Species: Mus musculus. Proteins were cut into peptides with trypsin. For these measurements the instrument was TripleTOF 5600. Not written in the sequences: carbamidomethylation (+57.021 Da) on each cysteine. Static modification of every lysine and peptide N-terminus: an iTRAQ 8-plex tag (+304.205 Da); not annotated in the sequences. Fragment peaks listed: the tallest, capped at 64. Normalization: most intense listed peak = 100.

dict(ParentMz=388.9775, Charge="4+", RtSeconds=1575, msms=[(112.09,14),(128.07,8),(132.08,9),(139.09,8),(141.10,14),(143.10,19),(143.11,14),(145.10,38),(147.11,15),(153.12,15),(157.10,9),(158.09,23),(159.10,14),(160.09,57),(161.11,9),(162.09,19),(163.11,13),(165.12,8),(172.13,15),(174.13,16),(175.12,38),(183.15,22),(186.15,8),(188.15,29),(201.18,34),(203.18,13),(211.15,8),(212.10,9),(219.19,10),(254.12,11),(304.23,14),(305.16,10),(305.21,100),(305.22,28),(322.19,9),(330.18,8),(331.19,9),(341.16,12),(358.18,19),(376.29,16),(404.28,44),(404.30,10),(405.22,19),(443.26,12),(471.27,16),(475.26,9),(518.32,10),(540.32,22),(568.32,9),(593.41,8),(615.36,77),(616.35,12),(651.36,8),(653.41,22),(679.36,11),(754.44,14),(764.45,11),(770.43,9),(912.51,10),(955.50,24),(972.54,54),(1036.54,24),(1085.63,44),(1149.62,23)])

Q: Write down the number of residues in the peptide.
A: The peptide has 10 residues.

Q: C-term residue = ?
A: That is arginine (R).

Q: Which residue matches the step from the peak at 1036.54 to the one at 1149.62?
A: The peaks are 113.08 apart, matching leucine or isoleucine (L/I) with residue mass 113.08.

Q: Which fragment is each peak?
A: 175.12 y1, 322.19 y2, 679.36 y5, 475.26 y7++, 1036.54 y8, 1149.62 y9, 404.28 b1, 616.35 b8++, 158.09 y1-NH3, 305.16 y2-NH3, 405.22 y3-CH4SO, 615.36 y5-CH4SO, 443.26 y7-CH4SO++, 972.54 y8-CH4SO, 1085.63 y9-CH4SO, 376.29 a1, 112.09 imm. R-NH3, 305.22 cleaved tag

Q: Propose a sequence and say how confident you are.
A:
1. VLSNRPIM(ox)FR, probability 0.99